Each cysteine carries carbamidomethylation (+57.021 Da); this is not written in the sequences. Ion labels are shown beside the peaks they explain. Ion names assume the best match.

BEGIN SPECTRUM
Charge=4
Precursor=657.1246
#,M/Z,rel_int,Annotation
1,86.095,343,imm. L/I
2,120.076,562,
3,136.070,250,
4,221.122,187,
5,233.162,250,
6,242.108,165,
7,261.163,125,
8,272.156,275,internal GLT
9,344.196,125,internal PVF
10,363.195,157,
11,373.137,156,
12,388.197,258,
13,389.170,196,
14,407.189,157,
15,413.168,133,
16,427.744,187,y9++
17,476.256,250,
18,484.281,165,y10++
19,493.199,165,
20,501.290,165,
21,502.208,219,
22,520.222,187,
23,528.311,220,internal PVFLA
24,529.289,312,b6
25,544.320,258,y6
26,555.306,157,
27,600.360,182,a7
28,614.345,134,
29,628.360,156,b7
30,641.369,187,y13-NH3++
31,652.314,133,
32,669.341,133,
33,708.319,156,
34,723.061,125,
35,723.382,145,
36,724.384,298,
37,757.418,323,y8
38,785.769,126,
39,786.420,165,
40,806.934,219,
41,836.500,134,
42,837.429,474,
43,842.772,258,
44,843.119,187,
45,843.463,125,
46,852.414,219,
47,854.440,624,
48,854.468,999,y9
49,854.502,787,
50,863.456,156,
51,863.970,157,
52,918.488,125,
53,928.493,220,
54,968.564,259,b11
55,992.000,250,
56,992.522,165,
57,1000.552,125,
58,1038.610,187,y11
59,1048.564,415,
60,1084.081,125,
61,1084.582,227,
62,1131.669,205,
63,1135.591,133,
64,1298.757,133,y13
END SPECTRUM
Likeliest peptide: SGLTGLVIGGLYPVFLAIPVNGGLAAR - probable
Modified residues: none; Calculated mass: 2624.5054 Da; Precursor error: -13.7 ppm; Backbone bonds with an ion: 9 of 26; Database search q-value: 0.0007; Source protein: Transmembrane protein 126A (TMEM126A, Q9H061); Precursor neutral mass: 2624.469 Da; Residues the ladder does not order: S1-L6, I8-L11, Y12-V14, F15-L16, V20-N21, G22-R27

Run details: The sample under study is from Homo sapiens. The sample: strain: 585A1 induced pluripotent stem cell line; material: cells. The peptides result from digestion with trypsin. The instrument was TripleTOF 5600.